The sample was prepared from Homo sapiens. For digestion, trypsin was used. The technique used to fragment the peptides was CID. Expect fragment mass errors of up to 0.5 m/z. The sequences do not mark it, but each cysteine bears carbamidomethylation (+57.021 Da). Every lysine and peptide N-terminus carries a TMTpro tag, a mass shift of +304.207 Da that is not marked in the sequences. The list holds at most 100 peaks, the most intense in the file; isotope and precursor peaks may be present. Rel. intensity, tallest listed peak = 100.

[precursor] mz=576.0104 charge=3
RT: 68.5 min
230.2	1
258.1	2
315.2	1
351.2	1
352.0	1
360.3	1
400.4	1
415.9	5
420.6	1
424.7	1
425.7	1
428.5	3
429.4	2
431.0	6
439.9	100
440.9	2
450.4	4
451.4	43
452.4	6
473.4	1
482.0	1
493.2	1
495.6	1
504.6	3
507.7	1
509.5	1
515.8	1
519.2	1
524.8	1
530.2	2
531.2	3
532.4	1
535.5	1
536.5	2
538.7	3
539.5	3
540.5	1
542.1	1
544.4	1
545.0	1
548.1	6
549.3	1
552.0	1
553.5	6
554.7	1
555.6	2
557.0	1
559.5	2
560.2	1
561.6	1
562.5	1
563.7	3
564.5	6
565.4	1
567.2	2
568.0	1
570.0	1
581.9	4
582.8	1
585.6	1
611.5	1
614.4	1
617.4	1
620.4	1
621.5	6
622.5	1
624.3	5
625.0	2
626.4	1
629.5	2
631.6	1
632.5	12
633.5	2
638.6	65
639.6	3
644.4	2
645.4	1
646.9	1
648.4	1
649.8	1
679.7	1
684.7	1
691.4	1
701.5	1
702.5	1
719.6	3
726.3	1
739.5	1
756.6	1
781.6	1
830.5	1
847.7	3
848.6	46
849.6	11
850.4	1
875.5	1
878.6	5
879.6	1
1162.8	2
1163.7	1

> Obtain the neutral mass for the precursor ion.
1725.009 Da, obtained as 3 × (m/z − 1.00728).

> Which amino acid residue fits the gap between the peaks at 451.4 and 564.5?
Delta = 113.1; match: leucine or isoleucine (L/I) (residue mass 113.1).

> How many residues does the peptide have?
The peptide is 10 residues long.

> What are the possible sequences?
TLISEPCGIK
Assignment confidence: firm, 99%

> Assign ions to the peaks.
415.9 -> b5-H2O++, 439.9 -> y5++, 451.4 -> y1, 452.4 -> y1 M+1, 504.6 -> y6++, 548.1 -> y7++, 553.5 -> b7++, 564.5 -> y2, 565.4 -> y2 M+1, 581.9 -> b8++, 621.5 -> y3, 622.5 -> y3 M+1, 629.5 -> b9-H2O++, 632.5 -> b3, 633.5 -> b3 M+1, 638.6 -> b9++, 719.6 -> b4, 848.6 -> b5, 849.6 -> b5 M+1, 878.6 -> y5, 879.6 -> y5 M+1

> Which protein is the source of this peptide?
Protein arginine N-methyltransferase 3 (PRMT3, O60678), residues 411 to 420.